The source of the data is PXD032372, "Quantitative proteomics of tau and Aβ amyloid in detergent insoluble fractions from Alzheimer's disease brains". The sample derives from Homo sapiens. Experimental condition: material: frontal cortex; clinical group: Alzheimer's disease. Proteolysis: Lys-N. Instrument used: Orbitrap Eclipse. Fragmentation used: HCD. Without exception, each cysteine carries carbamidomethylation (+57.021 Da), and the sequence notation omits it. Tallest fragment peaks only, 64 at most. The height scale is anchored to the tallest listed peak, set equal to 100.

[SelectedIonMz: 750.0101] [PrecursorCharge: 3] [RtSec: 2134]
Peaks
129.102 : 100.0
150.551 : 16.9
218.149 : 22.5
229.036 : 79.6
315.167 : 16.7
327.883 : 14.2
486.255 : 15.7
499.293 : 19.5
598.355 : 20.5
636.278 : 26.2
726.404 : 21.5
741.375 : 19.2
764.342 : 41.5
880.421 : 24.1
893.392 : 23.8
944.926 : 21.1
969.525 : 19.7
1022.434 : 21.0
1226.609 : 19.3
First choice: KGLAEVQQDGEAEEGATSDGEK (0.90)
PTMs: none
Precursor mass error: -2.4 ppm
Share of listed intensity explained: 57%
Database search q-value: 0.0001
Protein's organism: Homo sapiens
Precursor neutral mass: 2247.008 Da
Order not fixed by the main ion series: K1-E5, Q8-A12, G15-A16, T17-K22
Peak identities: y(6) = 636.278, y(8) = 764.342, y(9) = 893.392, y(10) = 1022.434, b(5) = 499.293, b(6) = 598.355, b(7) = 726.404, b(12) = 1226.609, y(1)-H2O = 129.102, y(3)-H2O = 315.167